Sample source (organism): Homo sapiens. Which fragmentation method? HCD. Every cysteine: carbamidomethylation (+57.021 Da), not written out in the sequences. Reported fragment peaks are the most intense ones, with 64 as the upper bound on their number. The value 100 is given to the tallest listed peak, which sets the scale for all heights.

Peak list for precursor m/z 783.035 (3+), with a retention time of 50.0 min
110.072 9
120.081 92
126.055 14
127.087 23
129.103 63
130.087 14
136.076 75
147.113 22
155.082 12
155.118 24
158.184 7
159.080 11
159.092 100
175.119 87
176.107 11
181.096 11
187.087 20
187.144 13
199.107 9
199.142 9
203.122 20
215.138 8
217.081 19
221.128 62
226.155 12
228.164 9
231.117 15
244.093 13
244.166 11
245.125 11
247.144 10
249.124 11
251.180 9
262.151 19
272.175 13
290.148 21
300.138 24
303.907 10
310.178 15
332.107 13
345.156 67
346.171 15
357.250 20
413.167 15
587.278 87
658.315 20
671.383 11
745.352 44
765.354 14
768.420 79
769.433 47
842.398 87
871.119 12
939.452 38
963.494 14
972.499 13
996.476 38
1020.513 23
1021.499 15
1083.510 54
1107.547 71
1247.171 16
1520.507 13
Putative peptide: VMSAFGLTDDQVSGPPSAPAEDR (0.90)
Chemical formula: C99H155N27O37S
Calculated monoisotopic mass: 2346.0798 Da
Source protein: Protein TFG (TFG, Q92734)
Protein positions: 181-203
Protein's organism: Homo sapiens
Peaks accounted for:
175.119  y1
290.148  y2
587.278  y5
658.315  y6
745.352  y7
842.398  y8
939.452  y9
996.476  y10
1083.510  y11
231.117  b2
300.138  b3-H2O
203.122  a2
332.107  internal-TDD
413.167  internal-PAED
120.081  imm. F